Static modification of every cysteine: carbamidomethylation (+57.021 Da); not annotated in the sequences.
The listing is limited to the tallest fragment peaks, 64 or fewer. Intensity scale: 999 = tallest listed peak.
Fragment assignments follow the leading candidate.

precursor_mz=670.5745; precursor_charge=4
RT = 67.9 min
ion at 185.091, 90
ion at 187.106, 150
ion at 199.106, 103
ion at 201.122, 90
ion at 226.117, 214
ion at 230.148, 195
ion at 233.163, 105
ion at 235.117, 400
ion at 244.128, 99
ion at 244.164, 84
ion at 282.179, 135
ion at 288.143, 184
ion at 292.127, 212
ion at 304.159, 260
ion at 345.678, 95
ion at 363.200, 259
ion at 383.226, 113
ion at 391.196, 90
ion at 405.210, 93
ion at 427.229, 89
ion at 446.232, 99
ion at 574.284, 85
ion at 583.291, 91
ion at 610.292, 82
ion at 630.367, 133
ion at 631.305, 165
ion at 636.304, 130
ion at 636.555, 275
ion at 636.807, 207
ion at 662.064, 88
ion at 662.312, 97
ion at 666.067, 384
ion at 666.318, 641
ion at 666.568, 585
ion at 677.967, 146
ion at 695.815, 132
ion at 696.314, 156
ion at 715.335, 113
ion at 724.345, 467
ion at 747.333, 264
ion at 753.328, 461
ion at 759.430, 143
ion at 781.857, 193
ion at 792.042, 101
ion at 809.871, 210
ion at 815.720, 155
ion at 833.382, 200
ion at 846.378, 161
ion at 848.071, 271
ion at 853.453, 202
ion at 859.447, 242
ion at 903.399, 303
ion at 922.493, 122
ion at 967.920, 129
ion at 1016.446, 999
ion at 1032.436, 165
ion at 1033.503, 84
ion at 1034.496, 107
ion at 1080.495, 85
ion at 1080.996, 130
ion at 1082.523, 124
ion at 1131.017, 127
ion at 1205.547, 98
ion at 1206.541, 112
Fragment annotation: y2 (304.159), y5 2+ (345.678), y9 2+ (574.284), y10 2+ (631.305), y11 2+ (724.345), y12 2+ (781.857), y13 2+ (846.378), y14 2+ (903.399), y15 2+ (967.920), y16 2+ (1016.446), y16 3+ (677.967), y17 2+ (1080.495), y18 2+ (1131.017), y19 3+ (792.042), y20 3+ (815.720), y21 3+ (848.071), y21 4+ (636.304), b2 (235.117), y11-H2O 2+ (715.335), b3-H2O (288.143), b6-H2O (630.367), p-H2O 4+ (666.067), p-NH3 4+ (666.318), internal TK (230.148), internal PAL (282.179), internal PALT (383.226), y21 4+ M+1 (636.555), y21 4+ M+2 (636.807), p-NH3 4+ M+1 (666.568), y17 2+ M+1 (1080.996)
Top candidate: HPALTKPENEDWNLQSETREER
Posterior probability: 0.99
Monoisotopic mass: 2678.2685 Da
Precursor mass error: +0.2 ppm
Intensity explained: 60%
Protein: Plastin-3 (LOC115568982, A0A671WPF7)
Residues: 361-382
Neutral mass: 2678.269 Da

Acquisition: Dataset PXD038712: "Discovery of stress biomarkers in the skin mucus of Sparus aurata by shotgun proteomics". The sample material stems from Sparus aurata. Gilthead seabream were exposed to mild and more intense levels of different stressors (overcrowding, repeated net-handling, hypoxia) in triplicate tanks, with four fish per tank sampled. Skin mucus proteomes were profiled by shotgun proteomics to find minimally invasive stress biomarkers and stress-related pathway changes. Conditions of this sample: material: skin mucus; treatment: hypoxia. Digested with trypsin. The instrument in this experiment was Q Exactive.